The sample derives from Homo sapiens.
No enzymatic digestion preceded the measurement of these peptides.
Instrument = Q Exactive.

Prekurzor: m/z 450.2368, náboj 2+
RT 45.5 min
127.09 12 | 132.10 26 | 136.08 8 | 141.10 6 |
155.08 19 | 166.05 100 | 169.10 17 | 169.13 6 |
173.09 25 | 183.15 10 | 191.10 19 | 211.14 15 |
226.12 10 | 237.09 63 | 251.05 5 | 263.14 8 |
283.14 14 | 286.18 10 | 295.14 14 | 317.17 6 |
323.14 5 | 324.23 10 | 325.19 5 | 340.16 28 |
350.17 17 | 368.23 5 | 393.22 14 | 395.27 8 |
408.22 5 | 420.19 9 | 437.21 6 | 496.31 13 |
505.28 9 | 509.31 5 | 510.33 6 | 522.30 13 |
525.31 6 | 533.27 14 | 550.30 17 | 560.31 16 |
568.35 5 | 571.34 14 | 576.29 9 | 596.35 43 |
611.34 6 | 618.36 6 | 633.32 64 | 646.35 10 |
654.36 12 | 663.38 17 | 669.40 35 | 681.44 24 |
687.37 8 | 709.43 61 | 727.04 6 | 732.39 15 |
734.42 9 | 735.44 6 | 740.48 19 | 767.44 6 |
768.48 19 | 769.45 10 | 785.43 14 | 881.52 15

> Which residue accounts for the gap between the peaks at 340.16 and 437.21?
The residue mass of proline (P) is 97.05, which matches the gap of 97.05.

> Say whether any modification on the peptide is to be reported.
Yes. Modification entry: oxidation on M9.

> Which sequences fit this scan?
- GPANPILAM[Oxidation], very high, 99%

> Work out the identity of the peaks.
127.09 = a2, 155.08 = b2, 166.05 = y1, 173.09 = y2-CH4SO, 226.12 = b3, 237.09 = y2, 283.14 = int. PAN, 286.18 = y3-CH4SO, 323.14 = b4-NH3, 324.23 = int. PIL, 325.19 = int. NPI, 340.16 = b4, 350.17 = y3, 395.27 = int. PILA, 420.19 = b5-NH3, 437.21 = b5, 496.31 = y5-CH4SO, 522.30 = a6, 533.27 = b6-NH3, 550.30 = b6, 560.31 = y5, 646.35 = b7-NH3, 663.38 = b7, 734.42 = b8

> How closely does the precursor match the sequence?
Referenced to the computed m/z of 450.2364, the error is +0.9 ppm.

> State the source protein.
Butyrophilin subfamily 2 member A2 (BTN2A2, Q8WVV5), residues 38 to 46.

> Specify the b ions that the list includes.
b2, b3, b4, b5, b6, b7 and b8.

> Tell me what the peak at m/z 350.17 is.
You are looking at y3 at m/z 350.17, which corresponds to the last 3 residues (LAM), charge 1+.